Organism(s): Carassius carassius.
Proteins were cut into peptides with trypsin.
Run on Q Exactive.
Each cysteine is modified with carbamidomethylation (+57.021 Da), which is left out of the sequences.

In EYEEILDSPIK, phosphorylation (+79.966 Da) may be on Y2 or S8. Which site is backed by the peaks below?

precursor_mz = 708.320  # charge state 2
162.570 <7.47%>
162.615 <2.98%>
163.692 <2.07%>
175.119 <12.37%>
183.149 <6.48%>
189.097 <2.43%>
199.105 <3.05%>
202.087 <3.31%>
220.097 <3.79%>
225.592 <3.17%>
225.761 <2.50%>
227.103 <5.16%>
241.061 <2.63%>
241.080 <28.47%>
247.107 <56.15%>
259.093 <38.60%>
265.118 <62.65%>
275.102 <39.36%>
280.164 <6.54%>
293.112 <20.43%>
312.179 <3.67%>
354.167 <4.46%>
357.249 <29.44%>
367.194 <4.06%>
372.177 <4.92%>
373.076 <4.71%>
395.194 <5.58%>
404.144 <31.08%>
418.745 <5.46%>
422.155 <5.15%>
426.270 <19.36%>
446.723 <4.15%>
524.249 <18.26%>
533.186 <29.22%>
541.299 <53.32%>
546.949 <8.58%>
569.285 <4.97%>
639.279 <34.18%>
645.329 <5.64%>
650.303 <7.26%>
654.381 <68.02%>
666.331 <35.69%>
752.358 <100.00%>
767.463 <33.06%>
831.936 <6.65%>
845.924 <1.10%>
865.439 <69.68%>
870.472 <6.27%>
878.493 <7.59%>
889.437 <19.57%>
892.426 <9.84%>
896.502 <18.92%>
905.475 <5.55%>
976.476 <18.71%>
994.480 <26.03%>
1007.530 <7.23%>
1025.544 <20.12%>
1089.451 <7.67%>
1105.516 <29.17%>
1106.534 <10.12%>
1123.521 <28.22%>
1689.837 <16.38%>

The observation of y5 at 639.279, y6 at 752.358 and y7 at 865.439 is consistent with S8 and inconsistent with Y2. S8 is the site: EYEEILDS[Phospho]PIK.

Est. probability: 0.99
Annotated peaks:
752.358  y6
865.439  y7
654.381  y6-H3PO4
265.118  a2
541.299  y5-H3PO4
275.102  b2-H2O
259.093  EE internal
639.279  y5
767.463  y7-H3PO4
404.144  b3-H2O
357.249  y3
533.186  b4-H2O
1105.516  y9-H2O
241.080  EE-H2O internal
1123.521  y9
994.480  y8
293.112  b2
1025.544  y9-H3PO4
426.270  y4-H3PO4
896.502  y8-H3PO4
976.476  y8-H2O
524.249  y4
422.155  b3
372.177  EEI internal
354.167  EEI-H2O internal